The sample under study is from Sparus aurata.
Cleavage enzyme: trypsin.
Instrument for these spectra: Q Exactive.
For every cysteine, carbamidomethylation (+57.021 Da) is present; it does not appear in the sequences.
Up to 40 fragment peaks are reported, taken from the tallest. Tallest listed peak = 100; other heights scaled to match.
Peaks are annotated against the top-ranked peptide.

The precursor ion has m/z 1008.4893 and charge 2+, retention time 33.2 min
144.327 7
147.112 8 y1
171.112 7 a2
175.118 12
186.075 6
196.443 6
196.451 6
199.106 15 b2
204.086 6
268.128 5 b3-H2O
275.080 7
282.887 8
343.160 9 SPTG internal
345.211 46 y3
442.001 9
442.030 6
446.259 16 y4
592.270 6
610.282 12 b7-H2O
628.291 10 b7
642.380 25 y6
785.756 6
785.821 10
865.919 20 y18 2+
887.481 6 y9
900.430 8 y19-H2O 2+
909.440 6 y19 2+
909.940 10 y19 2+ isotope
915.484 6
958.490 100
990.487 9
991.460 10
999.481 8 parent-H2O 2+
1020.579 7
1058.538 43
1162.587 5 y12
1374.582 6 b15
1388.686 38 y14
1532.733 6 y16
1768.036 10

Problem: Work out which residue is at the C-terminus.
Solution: The residue is lysine (K).

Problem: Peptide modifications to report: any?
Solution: No modifications to list.

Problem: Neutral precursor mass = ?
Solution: Multiplying (m/z − 1.00728) by 2 gives a neutral mass of 2014.964 Da.

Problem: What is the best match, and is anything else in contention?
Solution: TPSPTGSPETSSSSAPVTPTK
Assignment confidence: very strong, 99%
Not ruled out: none in contention

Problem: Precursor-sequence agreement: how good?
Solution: That is an error of -2.7 ppm, since the calculated m/z is 1008.4920.

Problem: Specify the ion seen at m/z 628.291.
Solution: Ion: b7. m/z: 628.291. Corresponds to the first 7 residues (TPSPTGS), charge 1+.

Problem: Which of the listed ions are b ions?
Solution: b2, b7 and b15.